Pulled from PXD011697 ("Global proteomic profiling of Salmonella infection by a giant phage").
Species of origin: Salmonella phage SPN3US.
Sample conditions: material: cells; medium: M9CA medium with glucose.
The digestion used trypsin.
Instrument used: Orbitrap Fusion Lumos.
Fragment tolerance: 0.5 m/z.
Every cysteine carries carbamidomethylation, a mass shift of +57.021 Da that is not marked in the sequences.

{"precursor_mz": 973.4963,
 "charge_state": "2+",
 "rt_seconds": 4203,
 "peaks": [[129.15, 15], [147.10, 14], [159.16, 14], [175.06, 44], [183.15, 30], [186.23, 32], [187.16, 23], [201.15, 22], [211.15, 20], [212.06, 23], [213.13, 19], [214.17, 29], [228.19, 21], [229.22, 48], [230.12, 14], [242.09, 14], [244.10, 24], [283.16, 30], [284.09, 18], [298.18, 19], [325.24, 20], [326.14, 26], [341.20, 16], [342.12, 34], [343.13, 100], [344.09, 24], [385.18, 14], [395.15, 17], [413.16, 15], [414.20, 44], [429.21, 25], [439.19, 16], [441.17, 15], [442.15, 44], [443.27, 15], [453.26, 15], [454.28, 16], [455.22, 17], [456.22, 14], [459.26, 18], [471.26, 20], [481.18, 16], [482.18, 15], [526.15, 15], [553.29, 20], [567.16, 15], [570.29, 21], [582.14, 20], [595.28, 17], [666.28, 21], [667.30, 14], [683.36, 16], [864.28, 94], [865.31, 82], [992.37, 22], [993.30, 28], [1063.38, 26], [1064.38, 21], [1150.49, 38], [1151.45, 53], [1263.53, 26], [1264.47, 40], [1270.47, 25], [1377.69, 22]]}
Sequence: VENVQILSAQPANMFER
Reliability: high
Could also be: none
Formula: C84H136N24O27S; Precursor mass error: +2.7 ppm; Matched intensity: 40%; Bond coverage: 11 of 16; Residues the ladder does not order: V1-E2, P11-N13, M14-E16
What each peak is:
175.06 → y1
201.15 → a2
229.22 → b2
326.14 → b3-NH3
343.13 → b3
414.20 → a4
442.15 → b4
443.27 → b4 isotope
553.29 → b5-NH3
570.29 → b5
582.14 → y4
666.28 → b6-NH3
683.36 → b6
864.28 → y7
992.37 → y8
1063.38 → y9
1064.38 → y9 isotope
1150.49 → y10
1263.53 → y11